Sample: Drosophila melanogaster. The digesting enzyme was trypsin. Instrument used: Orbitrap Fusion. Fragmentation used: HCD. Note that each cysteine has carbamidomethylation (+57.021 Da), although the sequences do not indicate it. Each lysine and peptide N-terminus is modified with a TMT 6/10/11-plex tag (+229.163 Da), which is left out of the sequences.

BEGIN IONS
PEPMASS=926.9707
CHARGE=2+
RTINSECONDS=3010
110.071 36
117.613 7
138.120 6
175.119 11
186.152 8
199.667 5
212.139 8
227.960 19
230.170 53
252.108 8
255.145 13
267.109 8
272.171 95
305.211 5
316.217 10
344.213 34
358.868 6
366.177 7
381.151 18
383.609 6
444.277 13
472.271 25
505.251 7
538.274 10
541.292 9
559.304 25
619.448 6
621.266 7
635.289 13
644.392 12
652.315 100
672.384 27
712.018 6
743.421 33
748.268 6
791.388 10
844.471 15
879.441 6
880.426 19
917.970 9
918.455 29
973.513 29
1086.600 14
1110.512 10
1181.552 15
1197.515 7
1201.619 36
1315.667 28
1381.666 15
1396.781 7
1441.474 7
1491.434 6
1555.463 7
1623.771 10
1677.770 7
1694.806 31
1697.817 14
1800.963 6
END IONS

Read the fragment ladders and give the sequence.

Precursor at m/z 926.9707 and 2+, hence neutral mass 1851.927 Da.

For the y series, read from the C-terminus and start from water plus a proton (19.018):
y1 175.119: +156.101 = R
y2 272.171: +97.052 = P
y4 538.274: +266.103 = a gap, perhaps E + H
y5 652.315: +114.041 = N
y7 880.426: +228.111 = a gap, perhaps D + L/I, or E + V, or M + P
y9 1110.512: +230.086 = a gap, perhaps E + T
y10 1181.552: +71.040 = A
y12 1381.666: +200.114 = a gap, perhaps L/I + S, or T + V
Mass difference, last y ion to MH+: 471.27 = a gap, perhaps N + Q, after taking off the terminal +229.16

b series, N-terminal end first, starting from the mass of a proton (1.007):
b1 344.213: +343.206 = N with the terminal +229.16
b2 472.271: +128.058 = Q
b3 559.304: +87.033 = S
b4 672.384: +113.080 = L/I
b5 743.421: +71.037 = A
b6 844.471: +101.050 = T
b7 973.513: +129.042 = E
b8 1086.600: +113.087 = L/I
b9 1201.619: +115.019 = D
b10 1315.667: +114.048 = N

The steps fix NQSLATELDN<gap 266.103>PR, where a mass stands for residues that they leave open. L stands for leucine or isoleucine, which have the same mass.

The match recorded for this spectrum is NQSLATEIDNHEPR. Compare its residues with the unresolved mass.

266.103 Da is HE, whose residues add up to 266.102.
Total: 1851.928 Da calculated, 1851.927 Da from the precursor.

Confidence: 0.99
Peak identities:
175.119 → y1
272.171 → y2
538.274 → y4
652.315 → y5
880.426 → y7
1110.512 → y9
1181.552 → y10
1381.666 → y12
344.213 → b1
472.271 → b2
559.304 → b3
672.384 → b4
743.421 → b5
844.471 → b6
973.513 → b7
1086.600 → b8
1201.619 → b9
1315.667 → b10
791.388 → b12 2+
255.145 → y2-NH3
635.289 → y5-NH3
541.292 → b3-H2O
316.217 → a1
444.277 → a2
644.392 → a4
917.970 → p-H2O 2+
918.455 → p-NH3 2+
252.108 → int. NH
267.109 → int. HE
381.151 → int. NHE
110.071 → imm(H)
230.170 → cleaved tag